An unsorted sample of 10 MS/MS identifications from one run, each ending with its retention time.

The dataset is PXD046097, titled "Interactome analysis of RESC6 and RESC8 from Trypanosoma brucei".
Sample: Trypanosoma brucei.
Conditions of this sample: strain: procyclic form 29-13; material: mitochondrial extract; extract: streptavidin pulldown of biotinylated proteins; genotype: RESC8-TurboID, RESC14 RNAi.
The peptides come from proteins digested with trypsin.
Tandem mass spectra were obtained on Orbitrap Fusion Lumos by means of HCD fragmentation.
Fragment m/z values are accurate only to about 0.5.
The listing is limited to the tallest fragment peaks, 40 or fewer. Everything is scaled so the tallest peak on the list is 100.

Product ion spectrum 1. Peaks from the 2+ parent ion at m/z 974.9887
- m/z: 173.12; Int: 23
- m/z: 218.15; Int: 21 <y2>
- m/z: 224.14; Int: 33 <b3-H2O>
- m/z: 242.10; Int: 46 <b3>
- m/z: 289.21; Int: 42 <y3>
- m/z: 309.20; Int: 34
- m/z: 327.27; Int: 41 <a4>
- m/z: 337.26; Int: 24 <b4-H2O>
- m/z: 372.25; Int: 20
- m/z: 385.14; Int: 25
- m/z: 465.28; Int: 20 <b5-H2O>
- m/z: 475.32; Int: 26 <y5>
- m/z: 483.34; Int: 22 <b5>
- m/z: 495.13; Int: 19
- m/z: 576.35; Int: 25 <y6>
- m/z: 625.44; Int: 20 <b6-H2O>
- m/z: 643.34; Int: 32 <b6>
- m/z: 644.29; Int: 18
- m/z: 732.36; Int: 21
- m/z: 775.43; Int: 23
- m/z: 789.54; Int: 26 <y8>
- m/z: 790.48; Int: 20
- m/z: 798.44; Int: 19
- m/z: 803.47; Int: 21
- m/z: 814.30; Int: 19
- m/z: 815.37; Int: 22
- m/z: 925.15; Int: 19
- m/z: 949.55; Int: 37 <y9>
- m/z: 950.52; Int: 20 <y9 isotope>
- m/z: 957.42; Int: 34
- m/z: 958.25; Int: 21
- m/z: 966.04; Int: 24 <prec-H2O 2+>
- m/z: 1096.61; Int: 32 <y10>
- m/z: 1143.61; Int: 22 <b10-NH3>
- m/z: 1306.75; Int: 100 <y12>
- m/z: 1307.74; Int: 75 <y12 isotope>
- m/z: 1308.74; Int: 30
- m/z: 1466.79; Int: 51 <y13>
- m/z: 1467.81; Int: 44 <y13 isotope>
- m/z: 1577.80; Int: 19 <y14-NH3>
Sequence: GPSIQC(cam)PLFC(cam)NVTSVAAK
Assignment confidence: 0.99
tR = 56.5 min

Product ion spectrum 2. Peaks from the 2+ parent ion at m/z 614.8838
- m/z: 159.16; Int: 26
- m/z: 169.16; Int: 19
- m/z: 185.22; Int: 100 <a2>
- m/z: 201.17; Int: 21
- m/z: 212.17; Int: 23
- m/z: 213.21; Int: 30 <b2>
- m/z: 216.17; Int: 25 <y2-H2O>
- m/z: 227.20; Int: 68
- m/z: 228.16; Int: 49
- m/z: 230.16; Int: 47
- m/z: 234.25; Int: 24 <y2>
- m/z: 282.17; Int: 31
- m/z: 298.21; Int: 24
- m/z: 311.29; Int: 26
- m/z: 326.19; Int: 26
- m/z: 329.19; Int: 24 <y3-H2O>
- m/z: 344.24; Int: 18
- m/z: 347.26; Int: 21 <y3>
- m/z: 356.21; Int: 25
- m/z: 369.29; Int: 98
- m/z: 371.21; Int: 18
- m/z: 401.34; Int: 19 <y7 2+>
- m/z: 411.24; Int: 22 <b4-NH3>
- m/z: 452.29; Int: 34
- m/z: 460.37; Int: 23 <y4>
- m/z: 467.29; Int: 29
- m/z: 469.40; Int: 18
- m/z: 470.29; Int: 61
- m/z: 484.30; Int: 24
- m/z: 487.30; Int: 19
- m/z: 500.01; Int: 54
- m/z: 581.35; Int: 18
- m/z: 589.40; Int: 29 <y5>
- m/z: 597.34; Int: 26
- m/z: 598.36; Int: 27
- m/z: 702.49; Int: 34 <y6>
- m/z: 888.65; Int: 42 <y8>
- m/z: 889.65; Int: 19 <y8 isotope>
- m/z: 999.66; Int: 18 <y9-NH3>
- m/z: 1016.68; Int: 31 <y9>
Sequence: LVQSVIELLSK
Assignment confidence: 0.99
tR = 64.6 min

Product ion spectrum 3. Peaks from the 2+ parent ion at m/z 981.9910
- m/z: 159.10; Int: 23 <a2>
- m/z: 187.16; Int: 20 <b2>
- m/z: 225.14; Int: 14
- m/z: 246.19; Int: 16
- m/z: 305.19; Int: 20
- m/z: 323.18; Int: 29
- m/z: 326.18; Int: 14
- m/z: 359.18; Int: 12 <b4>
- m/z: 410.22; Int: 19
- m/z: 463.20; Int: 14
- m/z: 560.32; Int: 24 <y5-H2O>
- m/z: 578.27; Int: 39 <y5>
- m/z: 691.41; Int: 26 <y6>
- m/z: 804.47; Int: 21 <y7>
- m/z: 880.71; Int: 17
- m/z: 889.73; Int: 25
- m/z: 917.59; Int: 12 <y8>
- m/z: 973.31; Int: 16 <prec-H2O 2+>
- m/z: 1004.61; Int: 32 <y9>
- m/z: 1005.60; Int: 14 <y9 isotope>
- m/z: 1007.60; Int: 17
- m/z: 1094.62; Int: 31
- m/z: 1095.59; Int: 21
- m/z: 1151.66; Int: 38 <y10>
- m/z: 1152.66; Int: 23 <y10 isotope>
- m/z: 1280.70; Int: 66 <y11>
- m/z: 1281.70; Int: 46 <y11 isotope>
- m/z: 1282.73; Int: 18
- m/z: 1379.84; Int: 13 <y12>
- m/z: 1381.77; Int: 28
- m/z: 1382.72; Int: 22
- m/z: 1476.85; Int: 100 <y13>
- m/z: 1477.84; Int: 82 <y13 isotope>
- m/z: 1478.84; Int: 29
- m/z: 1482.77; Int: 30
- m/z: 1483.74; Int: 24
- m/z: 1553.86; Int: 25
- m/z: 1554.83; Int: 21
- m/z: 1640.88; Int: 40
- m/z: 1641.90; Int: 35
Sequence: SVGDQPVEFSLLLGC(cam)EGR
Assignment confidence: 0.99
tR = 67.3 min

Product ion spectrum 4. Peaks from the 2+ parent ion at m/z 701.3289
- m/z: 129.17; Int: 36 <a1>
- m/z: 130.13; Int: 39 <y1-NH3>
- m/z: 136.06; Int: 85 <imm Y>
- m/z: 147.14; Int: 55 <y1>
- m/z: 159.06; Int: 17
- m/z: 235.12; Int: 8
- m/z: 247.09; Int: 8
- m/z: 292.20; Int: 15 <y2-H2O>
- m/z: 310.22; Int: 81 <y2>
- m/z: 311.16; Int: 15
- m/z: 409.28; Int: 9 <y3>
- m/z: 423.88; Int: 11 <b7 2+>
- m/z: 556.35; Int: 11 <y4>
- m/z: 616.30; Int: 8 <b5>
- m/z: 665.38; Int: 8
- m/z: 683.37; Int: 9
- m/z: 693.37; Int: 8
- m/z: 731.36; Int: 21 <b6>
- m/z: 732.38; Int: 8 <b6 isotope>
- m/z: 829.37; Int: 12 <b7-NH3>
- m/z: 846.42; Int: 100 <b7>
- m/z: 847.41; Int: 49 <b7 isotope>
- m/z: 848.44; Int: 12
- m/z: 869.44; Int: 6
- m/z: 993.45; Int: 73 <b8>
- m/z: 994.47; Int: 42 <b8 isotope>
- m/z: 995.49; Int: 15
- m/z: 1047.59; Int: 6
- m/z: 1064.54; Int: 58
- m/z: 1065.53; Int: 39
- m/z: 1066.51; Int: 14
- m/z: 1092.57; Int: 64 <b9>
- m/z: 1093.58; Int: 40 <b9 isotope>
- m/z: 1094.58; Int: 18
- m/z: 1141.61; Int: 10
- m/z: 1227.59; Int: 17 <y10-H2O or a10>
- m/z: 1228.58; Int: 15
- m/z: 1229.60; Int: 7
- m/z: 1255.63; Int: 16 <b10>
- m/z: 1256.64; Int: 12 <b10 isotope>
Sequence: RLGC(cam)EDDFVYK
Assignment confidence: 0.99
tR = 35.7 min

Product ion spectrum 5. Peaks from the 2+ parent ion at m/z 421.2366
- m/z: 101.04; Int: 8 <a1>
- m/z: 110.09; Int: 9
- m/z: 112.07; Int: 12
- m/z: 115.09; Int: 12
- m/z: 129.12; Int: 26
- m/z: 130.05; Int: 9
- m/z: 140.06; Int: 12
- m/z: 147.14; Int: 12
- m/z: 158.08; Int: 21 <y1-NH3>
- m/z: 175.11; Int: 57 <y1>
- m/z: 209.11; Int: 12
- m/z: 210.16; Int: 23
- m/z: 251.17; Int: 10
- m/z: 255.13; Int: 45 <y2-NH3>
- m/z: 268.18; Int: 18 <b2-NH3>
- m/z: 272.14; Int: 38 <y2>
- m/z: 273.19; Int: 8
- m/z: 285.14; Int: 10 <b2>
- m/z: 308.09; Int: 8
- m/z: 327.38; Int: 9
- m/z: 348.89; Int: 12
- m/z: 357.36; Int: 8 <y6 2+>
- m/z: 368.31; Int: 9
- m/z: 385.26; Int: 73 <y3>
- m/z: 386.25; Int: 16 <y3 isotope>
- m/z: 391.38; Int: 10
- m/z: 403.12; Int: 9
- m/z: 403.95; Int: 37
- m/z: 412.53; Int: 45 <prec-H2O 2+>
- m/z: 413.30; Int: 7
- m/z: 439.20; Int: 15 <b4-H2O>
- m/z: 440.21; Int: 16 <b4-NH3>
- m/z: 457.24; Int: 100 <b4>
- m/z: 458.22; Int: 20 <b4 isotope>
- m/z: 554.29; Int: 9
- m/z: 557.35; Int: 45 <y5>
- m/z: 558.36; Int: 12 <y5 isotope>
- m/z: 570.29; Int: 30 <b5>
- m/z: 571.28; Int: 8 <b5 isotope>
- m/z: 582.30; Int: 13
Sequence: QRGDIPR
Assignment confidence: 0.99
tR = 19.7 min

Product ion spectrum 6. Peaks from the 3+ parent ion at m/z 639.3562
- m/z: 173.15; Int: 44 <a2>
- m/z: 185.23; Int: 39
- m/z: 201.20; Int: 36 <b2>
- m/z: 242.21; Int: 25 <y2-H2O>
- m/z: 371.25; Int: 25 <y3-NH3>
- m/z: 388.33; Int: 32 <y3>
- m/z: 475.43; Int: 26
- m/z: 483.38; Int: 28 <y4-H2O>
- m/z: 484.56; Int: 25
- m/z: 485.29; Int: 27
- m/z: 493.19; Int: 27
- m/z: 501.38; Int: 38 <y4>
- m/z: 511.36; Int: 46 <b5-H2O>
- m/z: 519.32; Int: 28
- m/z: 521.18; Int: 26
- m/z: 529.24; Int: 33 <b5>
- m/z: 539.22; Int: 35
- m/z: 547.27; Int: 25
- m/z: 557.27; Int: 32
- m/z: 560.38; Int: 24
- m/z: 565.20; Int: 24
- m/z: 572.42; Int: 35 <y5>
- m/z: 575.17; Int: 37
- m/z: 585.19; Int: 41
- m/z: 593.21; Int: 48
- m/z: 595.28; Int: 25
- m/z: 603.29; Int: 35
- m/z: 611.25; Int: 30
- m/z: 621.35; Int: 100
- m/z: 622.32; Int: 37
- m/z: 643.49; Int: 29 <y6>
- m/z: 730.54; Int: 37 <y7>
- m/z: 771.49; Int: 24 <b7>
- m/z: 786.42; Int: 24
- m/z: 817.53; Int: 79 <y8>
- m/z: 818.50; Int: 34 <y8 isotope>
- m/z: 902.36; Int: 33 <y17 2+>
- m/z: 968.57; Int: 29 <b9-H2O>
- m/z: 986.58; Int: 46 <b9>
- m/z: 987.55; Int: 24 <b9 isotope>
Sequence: LSDGREIQSLSSAAIQLK
Assignment confidence: 0.99
tR = 49.6 min

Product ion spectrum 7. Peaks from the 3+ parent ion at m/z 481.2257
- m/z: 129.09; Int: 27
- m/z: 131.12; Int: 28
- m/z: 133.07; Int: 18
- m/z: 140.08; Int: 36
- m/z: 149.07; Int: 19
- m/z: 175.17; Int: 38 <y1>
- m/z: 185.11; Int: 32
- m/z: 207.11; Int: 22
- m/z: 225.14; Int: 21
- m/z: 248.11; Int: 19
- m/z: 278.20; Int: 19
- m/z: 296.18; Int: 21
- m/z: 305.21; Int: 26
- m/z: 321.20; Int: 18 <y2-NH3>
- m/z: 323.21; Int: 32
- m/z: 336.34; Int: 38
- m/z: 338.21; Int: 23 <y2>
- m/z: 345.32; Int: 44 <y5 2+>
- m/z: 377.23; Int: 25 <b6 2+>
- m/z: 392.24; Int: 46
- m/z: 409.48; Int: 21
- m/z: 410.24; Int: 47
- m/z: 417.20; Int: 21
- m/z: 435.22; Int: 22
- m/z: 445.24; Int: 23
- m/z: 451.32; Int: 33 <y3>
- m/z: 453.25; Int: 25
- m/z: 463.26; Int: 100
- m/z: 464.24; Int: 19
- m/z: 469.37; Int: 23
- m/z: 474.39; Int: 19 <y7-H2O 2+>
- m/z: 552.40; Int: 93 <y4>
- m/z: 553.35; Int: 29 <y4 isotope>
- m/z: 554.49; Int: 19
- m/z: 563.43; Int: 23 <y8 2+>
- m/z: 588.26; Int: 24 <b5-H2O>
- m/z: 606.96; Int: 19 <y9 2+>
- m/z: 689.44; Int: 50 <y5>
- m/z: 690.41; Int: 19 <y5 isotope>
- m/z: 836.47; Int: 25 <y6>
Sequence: QTSC(cam)EFHTIYR
Assignment confidence: 0.99
tR = 32.4 min

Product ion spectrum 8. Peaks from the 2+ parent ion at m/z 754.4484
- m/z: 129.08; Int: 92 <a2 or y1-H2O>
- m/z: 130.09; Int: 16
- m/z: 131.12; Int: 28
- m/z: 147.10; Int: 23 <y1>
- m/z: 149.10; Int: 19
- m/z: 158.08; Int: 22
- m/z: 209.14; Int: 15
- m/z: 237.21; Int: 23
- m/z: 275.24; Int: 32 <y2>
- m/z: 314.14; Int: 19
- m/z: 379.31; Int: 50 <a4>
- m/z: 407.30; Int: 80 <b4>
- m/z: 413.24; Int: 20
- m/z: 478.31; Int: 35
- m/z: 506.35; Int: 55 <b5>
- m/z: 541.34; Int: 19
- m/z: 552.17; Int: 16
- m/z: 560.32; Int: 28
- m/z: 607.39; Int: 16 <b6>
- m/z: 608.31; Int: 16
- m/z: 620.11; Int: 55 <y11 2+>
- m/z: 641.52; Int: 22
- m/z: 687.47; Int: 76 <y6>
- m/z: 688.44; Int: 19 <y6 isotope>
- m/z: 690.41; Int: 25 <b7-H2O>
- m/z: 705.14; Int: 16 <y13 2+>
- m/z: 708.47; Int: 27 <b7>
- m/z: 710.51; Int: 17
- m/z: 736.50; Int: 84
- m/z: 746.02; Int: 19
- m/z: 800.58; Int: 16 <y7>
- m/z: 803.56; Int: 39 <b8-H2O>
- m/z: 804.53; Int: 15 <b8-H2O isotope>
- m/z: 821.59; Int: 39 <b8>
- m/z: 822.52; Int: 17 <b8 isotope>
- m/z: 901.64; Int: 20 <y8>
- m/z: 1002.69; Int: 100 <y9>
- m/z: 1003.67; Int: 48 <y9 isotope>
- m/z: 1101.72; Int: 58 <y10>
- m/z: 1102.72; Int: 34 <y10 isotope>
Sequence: VGLHVTTIPSEVKK
Assignment confidence: 0.99
tR = 34.6 min

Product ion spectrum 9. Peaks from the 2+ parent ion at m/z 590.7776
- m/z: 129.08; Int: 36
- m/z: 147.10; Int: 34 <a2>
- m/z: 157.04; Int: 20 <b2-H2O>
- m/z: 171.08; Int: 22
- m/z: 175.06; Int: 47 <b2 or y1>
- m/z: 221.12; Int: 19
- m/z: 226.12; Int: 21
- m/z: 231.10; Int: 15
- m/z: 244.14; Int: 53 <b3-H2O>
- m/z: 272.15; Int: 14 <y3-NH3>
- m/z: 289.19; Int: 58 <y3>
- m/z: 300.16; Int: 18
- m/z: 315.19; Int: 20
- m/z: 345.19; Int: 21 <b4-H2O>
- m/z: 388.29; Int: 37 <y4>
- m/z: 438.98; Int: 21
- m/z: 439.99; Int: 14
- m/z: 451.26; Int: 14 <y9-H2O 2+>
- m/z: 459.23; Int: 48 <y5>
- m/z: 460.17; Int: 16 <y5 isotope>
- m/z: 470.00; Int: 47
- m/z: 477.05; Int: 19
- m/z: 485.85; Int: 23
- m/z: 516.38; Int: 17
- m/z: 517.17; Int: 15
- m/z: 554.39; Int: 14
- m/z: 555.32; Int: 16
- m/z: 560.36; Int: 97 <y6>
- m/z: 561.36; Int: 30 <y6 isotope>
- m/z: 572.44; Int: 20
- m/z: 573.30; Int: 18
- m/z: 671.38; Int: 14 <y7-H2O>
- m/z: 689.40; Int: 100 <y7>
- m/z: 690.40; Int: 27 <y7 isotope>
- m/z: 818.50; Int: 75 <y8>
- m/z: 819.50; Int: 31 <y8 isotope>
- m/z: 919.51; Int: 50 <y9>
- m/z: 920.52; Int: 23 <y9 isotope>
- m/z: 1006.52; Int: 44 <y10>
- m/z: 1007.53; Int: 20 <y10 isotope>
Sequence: SSSTEETAVGGR
Assignment confidence: 0.99
tR = 20.3 min

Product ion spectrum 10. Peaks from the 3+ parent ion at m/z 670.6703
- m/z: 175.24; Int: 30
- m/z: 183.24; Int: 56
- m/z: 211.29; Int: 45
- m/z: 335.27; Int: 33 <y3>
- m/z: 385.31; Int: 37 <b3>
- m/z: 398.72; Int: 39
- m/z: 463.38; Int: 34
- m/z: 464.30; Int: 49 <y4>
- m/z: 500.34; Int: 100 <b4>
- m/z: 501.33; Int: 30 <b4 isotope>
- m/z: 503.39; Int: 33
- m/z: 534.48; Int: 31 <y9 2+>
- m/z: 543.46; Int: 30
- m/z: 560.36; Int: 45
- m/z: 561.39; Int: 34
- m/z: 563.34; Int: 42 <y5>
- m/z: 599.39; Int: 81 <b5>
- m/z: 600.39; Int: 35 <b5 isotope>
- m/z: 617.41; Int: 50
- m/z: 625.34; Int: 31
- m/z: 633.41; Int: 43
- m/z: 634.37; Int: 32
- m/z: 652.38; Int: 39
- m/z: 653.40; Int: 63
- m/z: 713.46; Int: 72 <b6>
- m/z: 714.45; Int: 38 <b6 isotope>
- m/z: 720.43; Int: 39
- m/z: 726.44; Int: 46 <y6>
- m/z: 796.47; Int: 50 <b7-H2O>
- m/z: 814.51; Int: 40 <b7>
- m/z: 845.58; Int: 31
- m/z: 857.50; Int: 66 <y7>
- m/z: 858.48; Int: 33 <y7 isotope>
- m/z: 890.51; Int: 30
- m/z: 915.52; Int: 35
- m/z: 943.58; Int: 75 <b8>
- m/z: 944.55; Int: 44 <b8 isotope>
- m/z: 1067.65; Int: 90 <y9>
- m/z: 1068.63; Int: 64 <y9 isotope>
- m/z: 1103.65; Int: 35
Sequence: RLDDVNTEPLMYVETSK
Assignment confidence: 0.99
tR = 49.4 min